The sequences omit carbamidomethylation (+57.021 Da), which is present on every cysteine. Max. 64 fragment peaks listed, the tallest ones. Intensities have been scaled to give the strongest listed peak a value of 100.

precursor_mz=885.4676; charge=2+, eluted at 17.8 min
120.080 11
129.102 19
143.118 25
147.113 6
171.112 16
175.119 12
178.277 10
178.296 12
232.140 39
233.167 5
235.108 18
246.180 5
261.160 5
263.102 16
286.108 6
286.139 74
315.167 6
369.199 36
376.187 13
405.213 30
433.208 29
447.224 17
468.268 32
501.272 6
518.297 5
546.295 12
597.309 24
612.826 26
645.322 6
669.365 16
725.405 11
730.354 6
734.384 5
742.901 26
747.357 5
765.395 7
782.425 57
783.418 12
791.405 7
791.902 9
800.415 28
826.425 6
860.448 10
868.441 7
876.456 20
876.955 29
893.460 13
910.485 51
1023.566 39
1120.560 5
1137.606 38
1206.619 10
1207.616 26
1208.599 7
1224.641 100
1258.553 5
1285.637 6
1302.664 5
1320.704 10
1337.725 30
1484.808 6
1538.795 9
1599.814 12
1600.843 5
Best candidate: AVDFLSNLQGKEVHGR
Reliability: firm
Lower-ranked matches: -
PTMs: none
Elemental formula: C77H124N24O24
Precursor error: -0.8 ppm
Share of listed intensity explained: 88%
Bond coverage: 14 of 15
Source protein: Tudor domain-containing protein 6 (Tdrd6, P61407)
Location: 154-169
Neutral mass: 1768.921 Da
Residues the ladder does not order: A1-V2
Explained peaks:
  120.080 imm(F)
  143.118 a2
  171.112 b2
  175.119 y1
  232.140 y2
  233.167 int. FL-CO
  235.108 int. DF-CO
  261.160 int. FL
  263.102 int. DF
  286.139 b3
  315.167 int. LSN
  369.199 y3
  376.187 int. DFL
  405.213 a4
  433.208 b4
  468.268 y4
  518.297 a5
  546.295 b5
  597.309 y5
  612.826 y11^2+
  669.365 y12^2+
  725.405 y6
  734.384 y13-NH3^2+
  742.901 y13^2+
  765.395 y7-NH3
  782.425 y7
  791.405 y14-H2O^2+
  791.902 y14-NH3^2+
  800.415 y14^2+
  860.448 b8
  876.456 p-H2O^2+
  876.955 p-NH3^2+
  893.460 y8-NH3
  910.485 y8
  1023.566 y9
  1137.606 y10
  1206.619 y11-H2O
  1207.616 y11-NH3
  1224.641 y11
  1285.637 b12-NH3
  1302.664 b12
  1320.704 y12-NH3
  1337.725 y12
  1484.808 y13
  1538.795 b14
  1599.814 y14

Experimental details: Organism: Mus musculus. The sample: material: chromatoid body from testis; genotype: control (Smg6 floxed, Ngn3-Cre negative); extract: DDX4 immunoprecipitation (chromatoid body isolation). The proteins were cleaved with trypsin. Measured on LTQ Orbitrap Elite (HCD).